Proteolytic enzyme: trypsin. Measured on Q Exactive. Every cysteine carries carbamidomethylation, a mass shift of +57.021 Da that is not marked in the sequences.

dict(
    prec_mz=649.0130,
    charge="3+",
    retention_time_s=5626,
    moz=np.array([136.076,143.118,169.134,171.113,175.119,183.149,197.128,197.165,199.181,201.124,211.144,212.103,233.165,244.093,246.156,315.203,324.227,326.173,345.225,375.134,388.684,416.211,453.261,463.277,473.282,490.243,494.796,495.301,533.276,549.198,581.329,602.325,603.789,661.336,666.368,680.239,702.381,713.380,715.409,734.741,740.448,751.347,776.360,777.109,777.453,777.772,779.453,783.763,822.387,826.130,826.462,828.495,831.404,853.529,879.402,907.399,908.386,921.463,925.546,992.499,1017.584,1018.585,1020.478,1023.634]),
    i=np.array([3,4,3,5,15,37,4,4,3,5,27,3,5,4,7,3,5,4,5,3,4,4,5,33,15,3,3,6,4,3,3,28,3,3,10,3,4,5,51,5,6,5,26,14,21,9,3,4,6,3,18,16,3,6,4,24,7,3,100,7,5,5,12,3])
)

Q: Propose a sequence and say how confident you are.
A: KVSSMQDMIPLLEQVAR [confident, 99%]

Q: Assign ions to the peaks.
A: VA-CO internal (143.12) | VA internal (171.11) | y1 (175.12) | b2-NH3 (211.14) | QD internal (244.09) | y2 (246.16) | b3 (315.20) | IPL internal (324.23) | y3 (345.23) | MQD internal (375.13) | b7++ (388.68) | y8++ (463.28) | y4 (473.28) | b5 (533.28) | PLLEQ internal (581.33) | y5 (602.33) | b6 (661.34) | y6 (715.41) | b7 (776.36) | y7 (828.50) | a8 (879.40) | b8 (907.40) | y8 (925.55) | b9 (1020.48)

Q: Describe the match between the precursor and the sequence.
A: Theory gives m/z 649.0130; the error is then 0.0 ppm.